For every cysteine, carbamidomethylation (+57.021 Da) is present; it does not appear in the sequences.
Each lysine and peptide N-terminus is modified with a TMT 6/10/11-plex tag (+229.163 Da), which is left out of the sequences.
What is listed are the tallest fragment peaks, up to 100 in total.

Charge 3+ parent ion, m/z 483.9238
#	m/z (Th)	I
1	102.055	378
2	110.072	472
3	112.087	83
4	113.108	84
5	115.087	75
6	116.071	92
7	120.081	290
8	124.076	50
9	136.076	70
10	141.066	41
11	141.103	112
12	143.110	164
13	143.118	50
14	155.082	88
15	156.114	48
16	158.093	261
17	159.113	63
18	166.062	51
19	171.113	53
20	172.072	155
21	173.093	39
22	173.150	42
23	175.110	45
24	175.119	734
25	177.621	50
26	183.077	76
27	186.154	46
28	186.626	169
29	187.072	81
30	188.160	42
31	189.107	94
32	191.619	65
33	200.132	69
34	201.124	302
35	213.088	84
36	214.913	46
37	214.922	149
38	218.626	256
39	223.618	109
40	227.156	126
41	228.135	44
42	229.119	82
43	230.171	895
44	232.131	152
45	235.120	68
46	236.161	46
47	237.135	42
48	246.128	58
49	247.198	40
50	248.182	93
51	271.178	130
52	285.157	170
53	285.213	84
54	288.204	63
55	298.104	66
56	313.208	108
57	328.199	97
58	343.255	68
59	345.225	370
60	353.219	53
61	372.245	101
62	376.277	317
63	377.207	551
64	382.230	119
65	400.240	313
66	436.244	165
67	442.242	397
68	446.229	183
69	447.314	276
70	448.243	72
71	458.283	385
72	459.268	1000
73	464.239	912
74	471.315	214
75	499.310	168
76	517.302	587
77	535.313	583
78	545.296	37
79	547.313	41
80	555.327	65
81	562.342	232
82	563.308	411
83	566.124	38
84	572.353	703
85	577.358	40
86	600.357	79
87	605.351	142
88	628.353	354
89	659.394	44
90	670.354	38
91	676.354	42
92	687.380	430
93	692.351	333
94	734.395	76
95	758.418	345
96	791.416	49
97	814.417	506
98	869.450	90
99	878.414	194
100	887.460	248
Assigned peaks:
102.06: E immonium
112.09: R-NH3 immonium
143.12: internal GL-CO
158.09: y1-NH3+
171.11: internal GL
172.07: internal NG
175.12: y1+
187.07: internal AD
201.12: internal VE-CO
228.14: internal IN
229.12: internal VE
230.17: cleaved tag
271.18: y2-NH3+
285.16: internal ING
288.20: y2+
328.20: y3-NH3+
345.23: y3+
377.21: b1+
400.24: b2-CH4SO+
436.24: a2+
442.24: y4-NH3+
446.23: b2-H2O+
459.27: y4+
464.24: b2+
499.31: b3-CH4SO+
535.31: a3+
545.30: b3-H2O+
555.33: y5-NH3+
563.31: b3+
572.35: y5+
628.35: b4-CH4SO+
670.35: y6-NH3+
687.38: y6+
692.35: b4+
758.42: y7+
814.42: b6-CH4SO+
869.45: y8-H2O+
878.41: b6+
887.46: y8+
Top candidate: M[Oxidation]SVEADINGLR
Confidence: almost certain
Mods: oxidation on M1 | Molecular formula: C57[13C]4H105N16[15N]O21S | Mass error: -0.0 ppm | Explained intensity: 63% | Cleavages seen: 10 of 10 | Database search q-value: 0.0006 | Neutral mass: 1448.750 Da

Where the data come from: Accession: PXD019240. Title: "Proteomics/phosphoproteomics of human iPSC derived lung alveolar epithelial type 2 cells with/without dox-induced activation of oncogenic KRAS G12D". This sample is of Homo sapiens origin. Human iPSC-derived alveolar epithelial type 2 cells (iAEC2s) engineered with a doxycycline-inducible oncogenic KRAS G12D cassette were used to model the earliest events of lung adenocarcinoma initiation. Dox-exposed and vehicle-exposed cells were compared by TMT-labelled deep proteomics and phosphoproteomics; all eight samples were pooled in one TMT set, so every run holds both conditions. Sample conditions: strain: iPSC line with NKX2-1 GFP and SFTPC tdTomato reporters; material: iPSC-derived alveolar epithelial type 2 cells; genotype: doxycycline-inducible KRAS G12D in AAVS1; extract: whole proteome; tmt mix: doxycycline vs vehicle. Protein cleavage by trypsin. Acquired on Q Exactive HF-X. Peaks come from MaxQuant's processed lists, in which most multiply charged fragments are given as 1+.